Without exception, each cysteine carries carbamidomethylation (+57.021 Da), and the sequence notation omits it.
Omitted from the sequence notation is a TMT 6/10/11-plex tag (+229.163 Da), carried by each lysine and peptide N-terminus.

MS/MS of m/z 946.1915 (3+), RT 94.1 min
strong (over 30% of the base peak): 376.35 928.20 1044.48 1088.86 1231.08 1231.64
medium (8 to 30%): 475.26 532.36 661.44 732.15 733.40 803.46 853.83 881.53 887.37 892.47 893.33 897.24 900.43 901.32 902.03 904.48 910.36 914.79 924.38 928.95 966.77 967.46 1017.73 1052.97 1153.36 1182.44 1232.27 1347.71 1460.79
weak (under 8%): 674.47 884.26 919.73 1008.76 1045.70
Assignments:
376.35  y1
475.26  y2
532.36  y3
661.44  y4
803.46  y6
904.48  y7
1347.71  b11
674.47  b11²⁺
1460.79  b12
910.36  b15²⁺
967.46  b16²⁺
1052.97  b18²⁺
1088.86  b19²⁺
1153.36  b20²⁺
1231.64  b22²⁺
1008.76  b17-H2O²⁺
1044.48  b18-H2O²⁺
1017.73  y8 or b17²⁺
First choice: VLSSMSSELLALETELTAAEGVK
Match probability: 0.99
Modifications: only the fixed ones | Formula: C118[13C]8H216N26[15N]2O42S | Monoisotopic mass: 2835.5557 Da | Precursor mass error: -1.1 ppm | Cleavages seen: 10 of 22 | Taxon: Mus musculus | Measured neutral mass: 2835.553 Da | Order not shown by the fragments: V1-A11, E13-E15

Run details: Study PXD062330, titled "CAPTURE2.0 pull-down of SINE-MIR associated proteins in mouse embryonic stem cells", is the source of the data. Derived from Mus musculus. The digesting enzyme was trypsin. Acquisition: CID on Orbitrap Eclipse. Fragment m/z values are accurate only to about 0.5.